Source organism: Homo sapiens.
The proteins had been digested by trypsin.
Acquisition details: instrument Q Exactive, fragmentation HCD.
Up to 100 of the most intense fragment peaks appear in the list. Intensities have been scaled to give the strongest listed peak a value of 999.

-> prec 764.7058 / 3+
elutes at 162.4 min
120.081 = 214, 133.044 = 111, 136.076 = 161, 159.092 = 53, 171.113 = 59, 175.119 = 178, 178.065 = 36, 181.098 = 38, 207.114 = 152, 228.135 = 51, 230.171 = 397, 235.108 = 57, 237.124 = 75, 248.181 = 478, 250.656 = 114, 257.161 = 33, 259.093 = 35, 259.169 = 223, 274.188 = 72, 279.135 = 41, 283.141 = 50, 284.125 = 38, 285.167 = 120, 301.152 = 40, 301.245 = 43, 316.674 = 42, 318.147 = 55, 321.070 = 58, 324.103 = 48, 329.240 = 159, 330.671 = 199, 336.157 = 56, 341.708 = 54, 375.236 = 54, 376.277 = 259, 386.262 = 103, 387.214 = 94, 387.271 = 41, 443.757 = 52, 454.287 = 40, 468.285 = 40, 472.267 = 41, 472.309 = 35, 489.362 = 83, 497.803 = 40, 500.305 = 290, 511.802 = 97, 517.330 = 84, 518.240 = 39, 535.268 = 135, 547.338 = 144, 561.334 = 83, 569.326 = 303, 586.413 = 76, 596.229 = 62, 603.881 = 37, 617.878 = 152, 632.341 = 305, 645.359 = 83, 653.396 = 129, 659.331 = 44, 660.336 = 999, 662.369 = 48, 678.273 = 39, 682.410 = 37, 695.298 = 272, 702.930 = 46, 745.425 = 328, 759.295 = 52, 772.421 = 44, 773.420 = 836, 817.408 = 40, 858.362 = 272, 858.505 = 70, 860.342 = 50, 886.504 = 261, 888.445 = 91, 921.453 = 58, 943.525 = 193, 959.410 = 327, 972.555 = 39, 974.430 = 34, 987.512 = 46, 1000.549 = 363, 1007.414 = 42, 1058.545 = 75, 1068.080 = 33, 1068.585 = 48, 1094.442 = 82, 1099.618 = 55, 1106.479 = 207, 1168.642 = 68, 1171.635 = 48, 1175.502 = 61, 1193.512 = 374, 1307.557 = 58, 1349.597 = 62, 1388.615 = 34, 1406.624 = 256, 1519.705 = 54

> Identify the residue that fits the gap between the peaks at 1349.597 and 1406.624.
Spacing 57.027 -> glycine (G), residue mass 57.021.

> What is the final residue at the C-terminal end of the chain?
Valine, i.e. V.

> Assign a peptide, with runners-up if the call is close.
(tmt)-VGNC(cam)LIGGVSFTYC(cam)C(cam)TRV (very high)

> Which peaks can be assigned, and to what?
[(660.336, "b4"), (773.420, "b5"), (230.171, "whole tag"), (1193.512, "y9"), (1000.549, "b8"), (745.425, "a5"), (959.410, "y7"), (632.341, "a4"), (500.305, "b3"), (695.298, "y5"), (858.362, "y6"), (886.504, "b6"), (1406.624, "y12"), (120.081, "immonium F"), (1106.479, "y8"), (943.525, "b7"), (136.076, "immonium Y"), (329.240, "b1"), (207.114, "SF-CO internal"), (535.268, "y4"), (133.044, "immonium C(cam)"), (386.262, "b2"), (274.188, "y2"), (858.505, "a6"), (1168.642, "b10-H2O"), (1349.597, "y11"), (1175.502, "y9-H2O"), (171.113, "IG internal"), (321.070, "C(cam)C(cam) internal"), (235.108, "SF internal"), (336.157, "SFT internal"), (1099.618, "b9"), (318.147, "SFT-H2O internal"), (1519.705, "y13"), (375.236, "y3"), (228.135, "IGG internal"), (324.103, "YC(cam) internal"), (301.245, "a1"), (301.152, "GGVS internal"), (972.555, "a8"), (518.240, "y4-NH3"), (678.273, "y5-NH3"), (472.309, "a3"), (1388.615, "y12-H2O"), (257.161, "y2-NH3")]